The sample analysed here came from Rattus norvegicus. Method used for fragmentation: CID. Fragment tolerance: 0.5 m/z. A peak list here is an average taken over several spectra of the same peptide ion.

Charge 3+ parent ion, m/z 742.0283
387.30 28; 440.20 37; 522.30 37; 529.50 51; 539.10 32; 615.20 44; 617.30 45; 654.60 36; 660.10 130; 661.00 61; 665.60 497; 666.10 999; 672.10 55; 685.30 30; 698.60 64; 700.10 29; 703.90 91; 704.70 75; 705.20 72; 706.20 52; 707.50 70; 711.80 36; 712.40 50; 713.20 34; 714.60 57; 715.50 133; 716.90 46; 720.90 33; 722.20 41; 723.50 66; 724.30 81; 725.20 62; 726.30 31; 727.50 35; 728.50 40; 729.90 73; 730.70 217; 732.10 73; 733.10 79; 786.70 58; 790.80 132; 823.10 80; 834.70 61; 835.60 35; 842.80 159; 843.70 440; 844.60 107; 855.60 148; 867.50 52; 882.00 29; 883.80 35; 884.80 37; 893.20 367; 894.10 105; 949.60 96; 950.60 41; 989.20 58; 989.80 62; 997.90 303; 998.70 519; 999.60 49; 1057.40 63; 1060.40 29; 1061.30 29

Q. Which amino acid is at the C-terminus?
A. K, that is, lysine.

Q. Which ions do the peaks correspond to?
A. 440.20 b4, 617.30 y5, 666.10 y17(3+), 703.90 y18(3+), 843.70 y14(2+), 893.20 y15(2+), 949.60 y16(2+), 997.90 y17(2+), 1057.40 y9

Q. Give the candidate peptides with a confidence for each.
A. DNPLVNYTHLPTEIMDHSK
ID confidence: 99%
Close rivals: n/a

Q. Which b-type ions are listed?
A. b4.

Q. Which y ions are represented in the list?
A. y5, y9, y14, y15, y16, y17 and y18.